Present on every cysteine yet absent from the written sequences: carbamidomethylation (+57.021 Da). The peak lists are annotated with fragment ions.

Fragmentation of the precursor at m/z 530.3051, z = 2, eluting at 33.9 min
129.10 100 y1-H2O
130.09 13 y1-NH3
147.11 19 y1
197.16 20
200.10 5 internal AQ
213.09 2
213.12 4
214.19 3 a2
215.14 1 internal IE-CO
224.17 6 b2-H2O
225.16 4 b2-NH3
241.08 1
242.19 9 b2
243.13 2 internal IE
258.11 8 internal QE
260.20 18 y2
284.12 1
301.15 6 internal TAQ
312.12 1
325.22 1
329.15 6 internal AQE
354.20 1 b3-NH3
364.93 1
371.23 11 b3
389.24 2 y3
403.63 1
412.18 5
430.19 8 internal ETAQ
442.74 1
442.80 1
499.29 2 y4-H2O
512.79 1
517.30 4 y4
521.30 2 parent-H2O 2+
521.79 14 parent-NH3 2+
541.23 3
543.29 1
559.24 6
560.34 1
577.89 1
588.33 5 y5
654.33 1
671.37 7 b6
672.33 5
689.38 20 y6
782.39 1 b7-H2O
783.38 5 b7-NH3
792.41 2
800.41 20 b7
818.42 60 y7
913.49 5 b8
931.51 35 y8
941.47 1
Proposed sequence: KIETAQELK (99%)
Modified residues: none
Chemical formula: C46H82N12O16
Mass error: -1.4 ppm
Matched intensity: 86%
Source protein: Nucleoporin p58/p45 (NUP58, Q9BVL2)
Position in protein: 312-320
Taxon: Homo sapiens
Neutral mass: 1058.596 Da

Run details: The sample was obtained from Homo sapiens. Acquired with HCD fragmentation.